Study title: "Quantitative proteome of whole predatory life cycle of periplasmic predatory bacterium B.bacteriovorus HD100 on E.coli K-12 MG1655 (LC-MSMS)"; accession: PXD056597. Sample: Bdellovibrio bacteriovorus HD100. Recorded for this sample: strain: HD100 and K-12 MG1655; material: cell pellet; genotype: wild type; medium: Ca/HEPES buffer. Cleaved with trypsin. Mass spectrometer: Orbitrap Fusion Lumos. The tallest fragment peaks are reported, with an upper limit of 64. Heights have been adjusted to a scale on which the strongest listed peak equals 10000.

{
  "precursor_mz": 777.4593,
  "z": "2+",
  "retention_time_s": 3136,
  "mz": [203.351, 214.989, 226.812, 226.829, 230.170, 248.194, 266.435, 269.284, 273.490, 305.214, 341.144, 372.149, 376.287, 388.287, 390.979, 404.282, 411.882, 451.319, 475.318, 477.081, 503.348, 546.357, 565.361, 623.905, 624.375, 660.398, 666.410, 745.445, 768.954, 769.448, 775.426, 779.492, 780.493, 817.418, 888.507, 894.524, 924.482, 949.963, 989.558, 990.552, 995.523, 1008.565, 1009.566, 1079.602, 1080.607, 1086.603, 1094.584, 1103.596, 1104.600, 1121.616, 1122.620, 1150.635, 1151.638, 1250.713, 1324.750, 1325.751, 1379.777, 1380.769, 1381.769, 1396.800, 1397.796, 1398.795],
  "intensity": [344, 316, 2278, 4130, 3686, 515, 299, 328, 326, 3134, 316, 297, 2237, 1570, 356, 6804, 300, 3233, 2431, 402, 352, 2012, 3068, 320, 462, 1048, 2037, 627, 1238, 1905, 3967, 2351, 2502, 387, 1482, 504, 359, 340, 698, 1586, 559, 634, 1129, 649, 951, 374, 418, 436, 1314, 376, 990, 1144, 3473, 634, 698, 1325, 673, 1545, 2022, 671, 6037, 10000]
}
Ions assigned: cleaved tag = 305.214, int. AAND = 372.149, a1 = 376.287, b1 = 404.282, y1 = 451.319, b2 = 475.318, b3 = 546.357, y2 = 565.361, b4 = 660.398, y3 = 666.410, parent-NH3(2+) = 768.954, b5 = 775.426, y4 = 779.492, b6 = 888.507, y5 = 894.524, b7 = 989.558, y6-H2O = 990.552, y6 = 1008.565, y7 = 1079.602, b8 = 1103.596, y8 = 1150.635
Proposed peptide: (+304.21)-VAANDLTNK(+304.21) (almost certain, 99%)
PTMs: a TMTpro tag on the N-terminus and a TMTpro tag on K9
Elemental formula: C55[13C]14H118N14[15N]4O21
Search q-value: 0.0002
Species: Bdellovibrio bacteriovorus
Precursor neutral mass: 1552.904 Da
Residues whose order the peaks leave open: none